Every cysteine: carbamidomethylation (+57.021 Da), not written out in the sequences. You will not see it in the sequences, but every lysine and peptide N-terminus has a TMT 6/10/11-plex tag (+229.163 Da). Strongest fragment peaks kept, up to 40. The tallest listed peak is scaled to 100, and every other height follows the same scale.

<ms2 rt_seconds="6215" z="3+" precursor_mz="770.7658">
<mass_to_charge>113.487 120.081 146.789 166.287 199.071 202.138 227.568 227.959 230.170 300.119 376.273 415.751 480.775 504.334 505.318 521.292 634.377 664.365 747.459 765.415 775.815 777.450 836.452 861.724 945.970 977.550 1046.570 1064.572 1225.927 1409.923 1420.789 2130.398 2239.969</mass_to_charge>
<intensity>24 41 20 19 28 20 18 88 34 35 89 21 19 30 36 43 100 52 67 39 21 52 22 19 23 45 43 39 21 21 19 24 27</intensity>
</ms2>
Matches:
- AGYIITESVEQLLCQK - 99%
Modified residues: only the fixed ones
Calculated mass: 2309.2707 Da
Share of listed intensity explained: 49%
From protein: Methionine--tRNA ligase, cytoplasmic (MetRS, A1ZBE9)
Neutral mass: 2309.276 Da
Peak identities: 230.170 cleaved tag, 376.273 y1, 504.334 y2, 521.292 b3, 634.377 b4, 664.365 y3, 747.459 b5, 777.450 y4, 977.550 b7, 1046.570 b8-H2O, 1064.572 b8

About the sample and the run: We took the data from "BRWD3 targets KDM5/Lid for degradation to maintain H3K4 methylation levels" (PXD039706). This one is from Drosophila melanogaster. Sample conditions: material: embryos; time: 18-24 h after egg laying; extract: anti-HA immunoprecipitation; mixed conditions: BRWD3-HA IP and Oregon-R control IP, 3 replicates each. Digest: trypsin. Tandem mass spectra were obtained on Orbitrap Fusion by means of HCD fragmentation.